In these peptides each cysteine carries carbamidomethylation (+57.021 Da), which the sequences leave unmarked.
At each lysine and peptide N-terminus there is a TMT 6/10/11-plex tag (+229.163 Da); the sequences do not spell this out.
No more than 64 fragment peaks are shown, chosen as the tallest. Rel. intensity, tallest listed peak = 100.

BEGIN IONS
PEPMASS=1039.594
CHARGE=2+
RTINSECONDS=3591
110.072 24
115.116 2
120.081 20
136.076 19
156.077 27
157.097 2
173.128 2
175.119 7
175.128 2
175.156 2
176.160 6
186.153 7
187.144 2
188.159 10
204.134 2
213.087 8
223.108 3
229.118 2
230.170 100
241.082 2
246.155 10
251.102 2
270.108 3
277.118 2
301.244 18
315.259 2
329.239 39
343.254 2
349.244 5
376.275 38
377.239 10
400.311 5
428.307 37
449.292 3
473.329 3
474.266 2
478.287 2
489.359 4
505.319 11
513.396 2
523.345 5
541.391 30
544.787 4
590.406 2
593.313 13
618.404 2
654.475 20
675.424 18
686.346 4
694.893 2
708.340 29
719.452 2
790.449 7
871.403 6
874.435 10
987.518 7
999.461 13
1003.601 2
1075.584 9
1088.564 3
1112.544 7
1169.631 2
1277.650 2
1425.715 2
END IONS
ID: VVLLFSDGLDDGIEK 0.99
Modified residues: only the fixed ones; Elemental formula: C89[13C]8H158N18[15N]2O29; Theoretical neutral mass: 2077.1713 Da; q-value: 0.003; Source protein: Collagen alpha-6(VI) chain (Col6a6, Q8C6K9); Position in protein: 1297-1311; Species: Mus musculus; Order taken from the database: S6-D7, G8-D10
Ions assigned: 120.081 imm(F); 229.118 int(LD); 230.170 intact tag; 301.244 a1; 329.239 b1; 376.275 y1; 400.311 a2; 428.307 b2; 505.319 y2; 513.396 a3; 541.391 b3; 618.404 y3; 654.475 b4; 675.424 y4; 790.449 y5; 1003.601 b7; 1075.584 y8; 1277.650 y10

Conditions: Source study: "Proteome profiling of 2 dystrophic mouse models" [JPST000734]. Source species: Mus musculus. The sample: strain: C57BL/6 background; material: tibialis anterior muscle; health: mixed: healthy and Duchenne muscular dystrophy models; time: 16 weeks of age; multiplexed genotypes: wild type, mdx, mdx52 (3 mice each); fraction: IEF fraction 11. Protease used: trypsin. MS/MS on Q Exactive, fragmentation by HCD.